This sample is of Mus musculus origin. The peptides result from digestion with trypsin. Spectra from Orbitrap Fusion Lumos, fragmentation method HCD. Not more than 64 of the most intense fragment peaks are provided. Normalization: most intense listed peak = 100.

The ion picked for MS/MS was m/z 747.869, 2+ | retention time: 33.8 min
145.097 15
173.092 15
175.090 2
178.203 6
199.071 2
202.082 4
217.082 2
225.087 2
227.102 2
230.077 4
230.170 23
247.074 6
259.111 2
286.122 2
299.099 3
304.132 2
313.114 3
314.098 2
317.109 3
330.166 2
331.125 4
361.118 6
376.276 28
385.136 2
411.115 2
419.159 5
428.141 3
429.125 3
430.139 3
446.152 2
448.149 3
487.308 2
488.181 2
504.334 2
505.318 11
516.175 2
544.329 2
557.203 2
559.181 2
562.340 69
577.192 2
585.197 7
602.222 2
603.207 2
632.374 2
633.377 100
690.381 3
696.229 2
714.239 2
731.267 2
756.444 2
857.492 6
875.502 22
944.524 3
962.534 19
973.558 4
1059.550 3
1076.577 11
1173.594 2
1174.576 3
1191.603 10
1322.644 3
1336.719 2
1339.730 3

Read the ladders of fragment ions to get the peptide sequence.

Since the precursor at m/z 747.869 has charge 2+, its neutral mass is 1493.723 Da.

y ions: C-terminus first, starting mass water plus a proton (19.018):
y1 376.276: +357.258 = K(+229.16)
y2 505.318: +129.042 = E
y3 562.340: +57.022 = G
y4 633.377: +71.037 = A
y6 875.502: +242.125 = a gap that could be E + L/I
y7 962.534: +87.032 = S
y8 1076.577: +114.043 = N
y9 1191.603: +115.026 = D
y10 1322.644: +131.041 = M
Last y -> MH+ (whole peptide): 172.09 = a gap that could be A + T

b series, N-terminal end first, starting from the mass of a proton (1.007):
b2 173.092: +172.085 = a gap that could be A + T
b3 304.132: +131.040 = M
b4 419.159: +115.027 = D

These singly charged ions give only part of the sequence: <gap 172.085>MDNS<gap 242.125>AGEK(+229.16).

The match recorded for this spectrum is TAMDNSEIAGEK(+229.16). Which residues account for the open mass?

Gap 172.085 -> TA (172.085)
Gap 242.125 -> EI (242.127)
Calculated mass 1493.723 Da; observed 1493.723 Da.

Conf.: confident
Fragment ions: 145.097 (a2); 173.092 (b2); 199.071 (internal-SE-H2O); 202.082 (internal-NS); 217.082 (internal-SE); 230.077 (internal-DN); 230.170 (tag ion); 247.074 (internal-MD); 286.122 (b3-H2O); 299.099 (internal-DNS-H2O); 304.132 (b3); 313.114 (internal-NSE-H2O); 317.109 (internal-DNS); 330.166 (internal-SEI); 331.125 (internal-NSE); 361.118 (internal-MDN); 376.276 (y1); 419.159 (b4); 446.152 (internal-DNSE); 448.149 (internal-MDNS); 487.308 (y2-H2O); 505.318 (y2); 516.175 (b5-NH3); 544.329 (y3-H2O); 562.340 (y3); 602.222 (b6-H2O); 603.207 (b6-NH3); 633.377 (y4); 731.267 (b7-H2O); 857.492 (y6-H2O); 875.502 (y6); 944.524 (y7-H2O); 962.534 (y7); 1059.550 (y8-NH3); 1076.577 (y8); 1173.594 (y9-H2O); 1174.576 (y9-NH3); 1191.603 (y9); 1322.644 (y10)